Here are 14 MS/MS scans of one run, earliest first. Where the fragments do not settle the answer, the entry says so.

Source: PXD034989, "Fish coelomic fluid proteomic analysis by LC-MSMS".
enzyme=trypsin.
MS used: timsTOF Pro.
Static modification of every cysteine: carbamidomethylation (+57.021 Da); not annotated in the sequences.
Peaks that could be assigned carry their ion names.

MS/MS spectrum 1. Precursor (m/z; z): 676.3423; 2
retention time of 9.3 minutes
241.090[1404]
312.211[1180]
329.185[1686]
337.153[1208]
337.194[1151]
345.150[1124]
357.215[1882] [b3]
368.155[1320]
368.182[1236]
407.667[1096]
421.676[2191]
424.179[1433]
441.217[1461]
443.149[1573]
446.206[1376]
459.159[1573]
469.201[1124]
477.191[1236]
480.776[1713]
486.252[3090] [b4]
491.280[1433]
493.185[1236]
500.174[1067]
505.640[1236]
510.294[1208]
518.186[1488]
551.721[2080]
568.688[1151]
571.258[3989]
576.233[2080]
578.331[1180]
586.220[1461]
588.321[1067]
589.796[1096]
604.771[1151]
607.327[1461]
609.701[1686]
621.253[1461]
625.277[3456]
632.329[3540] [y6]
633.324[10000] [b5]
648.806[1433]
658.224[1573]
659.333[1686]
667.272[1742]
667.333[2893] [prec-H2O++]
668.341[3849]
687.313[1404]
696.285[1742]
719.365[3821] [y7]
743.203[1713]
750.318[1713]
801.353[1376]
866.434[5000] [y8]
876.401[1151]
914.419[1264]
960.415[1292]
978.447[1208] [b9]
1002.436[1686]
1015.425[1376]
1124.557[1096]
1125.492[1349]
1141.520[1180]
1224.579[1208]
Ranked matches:
#1 KVEEFSGSNQVK 0.60

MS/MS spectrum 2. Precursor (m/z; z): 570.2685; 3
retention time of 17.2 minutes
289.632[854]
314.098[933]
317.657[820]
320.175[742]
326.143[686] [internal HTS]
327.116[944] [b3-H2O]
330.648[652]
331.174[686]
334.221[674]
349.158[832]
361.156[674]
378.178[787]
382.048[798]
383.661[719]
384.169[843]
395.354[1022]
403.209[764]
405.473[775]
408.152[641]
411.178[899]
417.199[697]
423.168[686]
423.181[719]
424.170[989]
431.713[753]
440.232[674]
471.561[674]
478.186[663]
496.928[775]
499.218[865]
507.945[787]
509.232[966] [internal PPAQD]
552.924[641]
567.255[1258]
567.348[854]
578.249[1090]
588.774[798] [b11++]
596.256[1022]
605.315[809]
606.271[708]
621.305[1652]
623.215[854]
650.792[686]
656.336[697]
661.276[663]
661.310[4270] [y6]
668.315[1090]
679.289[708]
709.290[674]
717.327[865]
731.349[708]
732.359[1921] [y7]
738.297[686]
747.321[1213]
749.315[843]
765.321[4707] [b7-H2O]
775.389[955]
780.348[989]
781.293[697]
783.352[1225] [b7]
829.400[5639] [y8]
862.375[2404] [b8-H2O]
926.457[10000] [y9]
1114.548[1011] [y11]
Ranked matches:
#1 CPSLHTSPPAQDSPSK 0.90
PTMs: only the fixed ones | Cleavages seen: 6 of 15

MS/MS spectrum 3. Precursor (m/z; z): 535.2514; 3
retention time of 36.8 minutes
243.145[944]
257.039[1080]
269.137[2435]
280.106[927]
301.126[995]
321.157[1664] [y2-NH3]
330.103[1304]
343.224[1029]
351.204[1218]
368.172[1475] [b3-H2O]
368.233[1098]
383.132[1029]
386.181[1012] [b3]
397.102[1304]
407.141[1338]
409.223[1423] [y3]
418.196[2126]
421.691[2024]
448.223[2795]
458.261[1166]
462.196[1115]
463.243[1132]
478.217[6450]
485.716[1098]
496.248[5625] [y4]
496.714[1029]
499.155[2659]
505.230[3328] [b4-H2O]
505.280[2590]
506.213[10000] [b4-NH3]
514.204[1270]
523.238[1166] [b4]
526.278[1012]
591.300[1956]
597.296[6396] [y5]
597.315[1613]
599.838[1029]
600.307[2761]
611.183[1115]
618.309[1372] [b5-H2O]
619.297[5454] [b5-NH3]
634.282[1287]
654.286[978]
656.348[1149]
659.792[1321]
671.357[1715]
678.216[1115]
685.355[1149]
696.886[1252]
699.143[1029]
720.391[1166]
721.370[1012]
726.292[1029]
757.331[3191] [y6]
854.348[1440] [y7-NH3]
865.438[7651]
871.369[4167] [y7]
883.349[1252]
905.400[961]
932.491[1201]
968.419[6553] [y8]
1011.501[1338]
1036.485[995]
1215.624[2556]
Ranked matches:
#1 QWAHLPNCTSAYR 0.99
PTMs: only the fixed ones | Cleavages seen: 8 of 12

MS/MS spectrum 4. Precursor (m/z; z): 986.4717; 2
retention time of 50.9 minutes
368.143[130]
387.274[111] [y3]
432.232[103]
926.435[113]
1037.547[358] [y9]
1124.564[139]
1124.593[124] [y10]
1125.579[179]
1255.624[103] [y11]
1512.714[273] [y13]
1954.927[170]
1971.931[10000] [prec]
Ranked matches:
#1 MSQLEQMSHDNGNLVLR 0.90
PTMs: none | Cleavages seen: 5 of 16

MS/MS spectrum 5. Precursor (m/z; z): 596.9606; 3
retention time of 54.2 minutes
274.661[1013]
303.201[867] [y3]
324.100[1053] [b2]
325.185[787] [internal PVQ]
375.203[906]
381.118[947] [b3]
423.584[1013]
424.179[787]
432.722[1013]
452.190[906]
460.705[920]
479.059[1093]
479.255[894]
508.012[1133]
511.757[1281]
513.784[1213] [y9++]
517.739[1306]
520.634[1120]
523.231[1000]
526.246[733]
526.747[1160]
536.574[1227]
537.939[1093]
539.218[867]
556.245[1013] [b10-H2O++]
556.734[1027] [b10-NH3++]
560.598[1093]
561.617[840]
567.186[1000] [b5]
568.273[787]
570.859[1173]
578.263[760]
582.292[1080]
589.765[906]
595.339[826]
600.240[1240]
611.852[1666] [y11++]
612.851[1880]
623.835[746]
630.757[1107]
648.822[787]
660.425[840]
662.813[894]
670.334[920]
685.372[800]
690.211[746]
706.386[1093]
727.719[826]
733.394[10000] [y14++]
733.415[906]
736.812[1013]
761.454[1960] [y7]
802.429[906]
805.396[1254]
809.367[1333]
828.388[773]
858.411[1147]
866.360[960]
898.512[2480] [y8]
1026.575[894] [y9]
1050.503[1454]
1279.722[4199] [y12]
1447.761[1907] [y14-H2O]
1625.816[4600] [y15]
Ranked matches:
#1 YCGEGPVQHTLMLVGK 0.99
PTMs: only the fixed ones | Cleavages seen: 9 of 15

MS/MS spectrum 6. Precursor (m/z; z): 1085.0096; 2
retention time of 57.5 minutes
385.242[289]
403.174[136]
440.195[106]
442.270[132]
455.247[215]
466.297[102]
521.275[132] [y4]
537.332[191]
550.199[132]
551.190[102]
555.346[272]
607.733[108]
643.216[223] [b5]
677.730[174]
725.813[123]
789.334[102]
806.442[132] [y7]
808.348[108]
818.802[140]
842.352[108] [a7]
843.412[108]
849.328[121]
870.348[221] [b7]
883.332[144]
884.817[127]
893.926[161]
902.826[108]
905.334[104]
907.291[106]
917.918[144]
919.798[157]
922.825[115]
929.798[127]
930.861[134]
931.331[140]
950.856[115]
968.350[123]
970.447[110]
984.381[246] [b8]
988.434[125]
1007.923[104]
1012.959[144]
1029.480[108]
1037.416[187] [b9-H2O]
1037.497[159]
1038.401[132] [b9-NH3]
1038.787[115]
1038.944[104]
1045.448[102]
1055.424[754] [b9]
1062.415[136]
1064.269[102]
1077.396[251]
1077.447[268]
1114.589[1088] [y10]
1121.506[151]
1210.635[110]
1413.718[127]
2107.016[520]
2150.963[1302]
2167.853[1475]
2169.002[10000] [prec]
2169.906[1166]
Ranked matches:
#1 FSM[+15.9949]M[+15.9949]NNLNAPPNSVVCLTK 0.90
PTMs: oxidation on M3 and oxidation on M4 | Cleavages seen: 6 of 18

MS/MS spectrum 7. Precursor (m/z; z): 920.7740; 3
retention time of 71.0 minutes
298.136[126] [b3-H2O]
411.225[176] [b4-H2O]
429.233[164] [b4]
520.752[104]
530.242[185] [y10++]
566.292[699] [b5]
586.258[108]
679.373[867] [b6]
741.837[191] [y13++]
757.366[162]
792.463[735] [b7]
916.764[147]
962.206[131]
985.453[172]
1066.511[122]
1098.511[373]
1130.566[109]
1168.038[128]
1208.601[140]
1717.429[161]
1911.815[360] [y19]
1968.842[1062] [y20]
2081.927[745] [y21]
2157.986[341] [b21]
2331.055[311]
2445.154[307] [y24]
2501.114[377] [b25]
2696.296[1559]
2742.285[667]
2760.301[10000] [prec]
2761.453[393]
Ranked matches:
#1 [+42.0106]-ATTLHLIGGGGGNSFEFHGM[+15.9949]DNGATLK 0.90
PTMs: acetylation on the N-terminus and oxidation on M20 | Cleavages seen: 10 of 26

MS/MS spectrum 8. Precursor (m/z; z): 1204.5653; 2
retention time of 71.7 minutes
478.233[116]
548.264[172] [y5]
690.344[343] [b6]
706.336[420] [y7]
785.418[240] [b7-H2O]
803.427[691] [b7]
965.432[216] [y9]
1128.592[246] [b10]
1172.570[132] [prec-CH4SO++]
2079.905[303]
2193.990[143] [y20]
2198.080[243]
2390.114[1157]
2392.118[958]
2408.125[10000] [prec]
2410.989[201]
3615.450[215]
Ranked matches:
#1 LTLSQM[+15.9949]IPDLDAECVSAASDQK 0.90
PTMs: oxidation on M6 | Cleavages seen: 7 of 21

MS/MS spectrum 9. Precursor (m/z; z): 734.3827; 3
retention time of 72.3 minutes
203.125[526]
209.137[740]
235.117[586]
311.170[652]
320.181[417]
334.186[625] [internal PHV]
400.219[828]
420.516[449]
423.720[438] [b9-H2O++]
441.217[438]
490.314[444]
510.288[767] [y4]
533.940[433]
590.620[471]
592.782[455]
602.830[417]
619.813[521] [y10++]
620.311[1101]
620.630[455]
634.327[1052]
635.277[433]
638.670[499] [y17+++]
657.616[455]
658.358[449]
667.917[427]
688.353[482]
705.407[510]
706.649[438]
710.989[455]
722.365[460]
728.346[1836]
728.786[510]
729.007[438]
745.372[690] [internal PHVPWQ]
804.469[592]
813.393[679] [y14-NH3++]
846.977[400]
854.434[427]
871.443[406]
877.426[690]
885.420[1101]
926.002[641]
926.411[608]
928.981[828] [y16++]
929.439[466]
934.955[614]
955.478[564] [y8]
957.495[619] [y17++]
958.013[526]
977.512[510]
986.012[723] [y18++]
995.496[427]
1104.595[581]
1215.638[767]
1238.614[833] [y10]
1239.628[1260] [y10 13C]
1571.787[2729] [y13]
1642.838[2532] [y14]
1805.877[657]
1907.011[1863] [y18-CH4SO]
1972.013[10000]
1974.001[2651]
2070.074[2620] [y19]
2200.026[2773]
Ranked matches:
#1 MVGGTLAPHVPWQAM[+15.9949]VYLSK 0.90
PTMs: oxidation on M15 | Cleavages seen: 9 of 19

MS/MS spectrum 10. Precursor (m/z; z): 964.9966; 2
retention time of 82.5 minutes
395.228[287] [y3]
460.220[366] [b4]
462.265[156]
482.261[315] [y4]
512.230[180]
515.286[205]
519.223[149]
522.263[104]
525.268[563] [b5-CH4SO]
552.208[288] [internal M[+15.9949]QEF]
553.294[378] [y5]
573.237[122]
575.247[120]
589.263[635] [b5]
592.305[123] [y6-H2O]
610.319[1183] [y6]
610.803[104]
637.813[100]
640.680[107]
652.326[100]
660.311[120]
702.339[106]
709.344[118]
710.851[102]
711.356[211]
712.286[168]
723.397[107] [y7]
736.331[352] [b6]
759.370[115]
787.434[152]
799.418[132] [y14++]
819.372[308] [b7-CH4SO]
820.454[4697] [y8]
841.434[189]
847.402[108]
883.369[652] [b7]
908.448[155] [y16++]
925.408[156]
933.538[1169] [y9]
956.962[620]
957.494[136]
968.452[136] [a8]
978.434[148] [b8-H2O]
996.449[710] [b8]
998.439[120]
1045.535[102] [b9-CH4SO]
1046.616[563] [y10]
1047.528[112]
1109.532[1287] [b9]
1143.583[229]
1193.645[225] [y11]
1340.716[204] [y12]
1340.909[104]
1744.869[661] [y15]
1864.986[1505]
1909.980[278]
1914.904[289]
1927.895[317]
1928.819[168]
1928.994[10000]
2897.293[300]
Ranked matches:
#1 LAM[+15.9949]QEFM[+15.9949]ILPIGASTFK 0.99
PTMs: oxidation on M3 and oxidation on M7 | Cleavages seen: 14 of 16

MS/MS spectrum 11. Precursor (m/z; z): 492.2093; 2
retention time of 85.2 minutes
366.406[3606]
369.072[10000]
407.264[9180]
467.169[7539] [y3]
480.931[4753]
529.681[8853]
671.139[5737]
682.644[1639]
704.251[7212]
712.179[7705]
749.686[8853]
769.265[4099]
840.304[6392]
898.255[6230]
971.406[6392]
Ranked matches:
#1 VMNATCCK 0.35

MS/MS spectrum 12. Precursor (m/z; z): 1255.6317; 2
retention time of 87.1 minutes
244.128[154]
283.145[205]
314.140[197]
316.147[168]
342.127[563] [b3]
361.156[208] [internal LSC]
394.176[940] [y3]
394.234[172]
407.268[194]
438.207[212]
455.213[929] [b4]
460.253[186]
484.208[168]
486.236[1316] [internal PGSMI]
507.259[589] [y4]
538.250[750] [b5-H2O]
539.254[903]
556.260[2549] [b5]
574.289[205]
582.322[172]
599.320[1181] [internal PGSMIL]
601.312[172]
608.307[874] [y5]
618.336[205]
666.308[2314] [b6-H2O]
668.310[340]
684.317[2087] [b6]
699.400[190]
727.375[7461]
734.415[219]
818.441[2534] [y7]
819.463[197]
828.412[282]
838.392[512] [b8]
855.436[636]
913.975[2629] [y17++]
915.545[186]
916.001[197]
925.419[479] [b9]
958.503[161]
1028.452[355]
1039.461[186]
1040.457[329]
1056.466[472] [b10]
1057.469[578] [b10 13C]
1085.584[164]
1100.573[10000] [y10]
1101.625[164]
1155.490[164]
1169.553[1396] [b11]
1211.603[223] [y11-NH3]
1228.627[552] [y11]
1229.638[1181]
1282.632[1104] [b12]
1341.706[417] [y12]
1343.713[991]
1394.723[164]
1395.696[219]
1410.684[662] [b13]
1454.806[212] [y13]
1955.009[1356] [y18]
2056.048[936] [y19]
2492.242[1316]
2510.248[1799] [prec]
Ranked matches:
#1 [-17.0265]-QTELTQPGSMILQPGQPLTLSCK 0.99
PTMs: cyclisation to pyroglutamate on the N-terminus | Cleavages seen: 14 of 22

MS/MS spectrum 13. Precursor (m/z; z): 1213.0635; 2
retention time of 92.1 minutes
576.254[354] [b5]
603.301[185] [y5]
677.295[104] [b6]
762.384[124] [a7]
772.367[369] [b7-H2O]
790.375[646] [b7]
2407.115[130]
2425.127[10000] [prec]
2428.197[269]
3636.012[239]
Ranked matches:
#1 APEMFTLPSFCEAVELEETPK 0.60

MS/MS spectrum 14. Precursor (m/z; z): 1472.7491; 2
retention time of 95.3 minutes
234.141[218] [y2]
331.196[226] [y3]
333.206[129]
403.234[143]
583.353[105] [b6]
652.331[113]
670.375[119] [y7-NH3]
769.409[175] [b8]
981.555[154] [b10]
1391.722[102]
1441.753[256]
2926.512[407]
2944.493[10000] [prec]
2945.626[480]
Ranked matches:
#1 VPTLATDALVNGGMDGSILGM[+15.9949]DLATLAPSK 0.30
#2 VPTLATDALVNGGM[+15.9949]DGSILGMDLATLAPSK 0.30